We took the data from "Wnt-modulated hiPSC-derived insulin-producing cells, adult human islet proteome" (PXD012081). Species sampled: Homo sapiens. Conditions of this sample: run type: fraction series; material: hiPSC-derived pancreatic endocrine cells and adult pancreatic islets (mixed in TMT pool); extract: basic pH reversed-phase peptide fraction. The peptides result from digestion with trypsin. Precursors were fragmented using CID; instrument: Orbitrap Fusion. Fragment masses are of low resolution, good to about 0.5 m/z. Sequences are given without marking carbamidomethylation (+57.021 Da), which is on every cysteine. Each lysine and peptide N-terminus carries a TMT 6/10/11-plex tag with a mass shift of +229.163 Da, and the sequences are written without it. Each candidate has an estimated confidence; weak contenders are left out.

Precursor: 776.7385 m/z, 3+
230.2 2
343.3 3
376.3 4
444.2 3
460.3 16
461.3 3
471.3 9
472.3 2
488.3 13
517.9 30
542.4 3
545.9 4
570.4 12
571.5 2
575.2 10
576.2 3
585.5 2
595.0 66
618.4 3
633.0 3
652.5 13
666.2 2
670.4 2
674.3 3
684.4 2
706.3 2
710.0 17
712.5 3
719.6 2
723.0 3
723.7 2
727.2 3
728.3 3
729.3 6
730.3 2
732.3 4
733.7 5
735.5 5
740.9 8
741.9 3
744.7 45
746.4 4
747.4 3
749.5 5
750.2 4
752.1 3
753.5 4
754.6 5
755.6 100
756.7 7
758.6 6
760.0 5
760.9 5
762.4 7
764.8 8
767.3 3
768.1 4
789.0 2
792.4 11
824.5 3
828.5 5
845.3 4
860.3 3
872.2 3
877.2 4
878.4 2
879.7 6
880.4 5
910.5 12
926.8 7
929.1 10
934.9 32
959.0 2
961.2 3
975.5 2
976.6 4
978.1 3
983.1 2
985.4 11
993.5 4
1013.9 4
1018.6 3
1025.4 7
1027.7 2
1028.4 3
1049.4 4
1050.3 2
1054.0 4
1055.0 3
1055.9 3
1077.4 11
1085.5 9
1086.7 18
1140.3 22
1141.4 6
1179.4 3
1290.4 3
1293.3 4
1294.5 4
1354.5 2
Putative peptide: IQVPQDDDARTDAVDSVVR (very high)
Calculated monoisotopic mass: 2327.1920 Da; Error: +0.7 ppm; Matched intensity: 31%; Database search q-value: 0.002; Organism: Homo sapiens; Precursor neutral mass: 2327.194 Da
Peak annotations:
b1: 343.3
y4: 460.3
y4 isotope: 461.3
b2: 471.3
a3: 542.4
b3: 570.4
b3 isotope: 571.5
y5: 575.2
y5 isotope: 576.2
y11++: 595.0
y12++: 652.5
y6: 674.3
b10++: 684.4
y13++: 710.0
b12++: 792.4
b6: 910.5
b15++: 934.9
y18++: 993.5
b18++: 1077.4